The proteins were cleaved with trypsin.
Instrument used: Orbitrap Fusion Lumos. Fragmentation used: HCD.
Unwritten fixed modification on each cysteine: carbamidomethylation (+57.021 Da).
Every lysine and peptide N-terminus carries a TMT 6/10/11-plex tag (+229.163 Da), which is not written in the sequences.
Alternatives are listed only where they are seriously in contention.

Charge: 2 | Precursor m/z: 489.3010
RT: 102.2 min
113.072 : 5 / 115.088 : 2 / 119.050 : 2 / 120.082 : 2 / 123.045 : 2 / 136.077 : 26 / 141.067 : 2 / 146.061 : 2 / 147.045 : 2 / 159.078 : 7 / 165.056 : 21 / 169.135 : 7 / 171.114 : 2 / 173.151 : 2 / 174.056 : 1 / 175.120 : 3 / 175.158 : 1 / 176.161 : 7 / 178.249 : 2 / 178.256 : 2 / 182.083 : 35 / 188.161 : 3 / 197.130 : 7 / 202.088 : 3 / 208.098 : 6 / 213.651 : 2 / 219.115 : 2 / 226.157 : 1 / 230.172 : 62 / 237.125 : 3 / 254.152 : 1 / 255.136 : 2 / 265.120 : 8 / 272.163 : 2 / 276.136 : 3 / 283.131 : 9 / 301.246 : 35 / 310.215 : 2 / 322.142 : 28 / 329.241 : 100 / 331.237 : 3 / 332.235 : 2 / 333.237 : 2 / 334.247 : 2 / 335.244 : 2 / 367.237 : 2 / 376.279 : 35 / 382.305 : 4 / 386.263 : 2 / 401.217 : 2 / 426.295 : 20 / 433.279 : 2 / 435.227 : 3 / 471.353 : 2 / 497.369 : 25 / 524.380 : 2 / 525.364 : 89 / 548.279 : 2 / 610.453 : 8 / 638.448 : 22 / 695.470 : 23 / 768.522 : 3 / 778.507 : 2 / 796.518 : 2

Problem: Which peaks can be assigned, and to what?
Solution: y1 +Y = 182.08; y2 +T = 283.13; b1 +V = 329.24; b2 +P = 426.30; b3 +V = 525.36; b4 +L = 638.45; b5 +G = 695.47; b6 +T = 796.52; y2-H2O = 265.12; y3-H2O = 322.14; y4-H2O = 435.23; b6-H2O = 778.51; a1 = 301.25; a3 = 497.37; a4 = 610.45; a6 = 768.52; int GT-H2O = 141.07; int GT = 159.08; int PV-CO = 169.14; int LG = 171.11; int PV = 197.13; int LGT-H2O = 254.15; int LGT = 272.16; int PVL = 310.22; int PVLG = 367.24; imm Y = 136.08; tag ion = 230.17

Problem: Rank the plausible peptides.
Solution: VPVLGTY - confident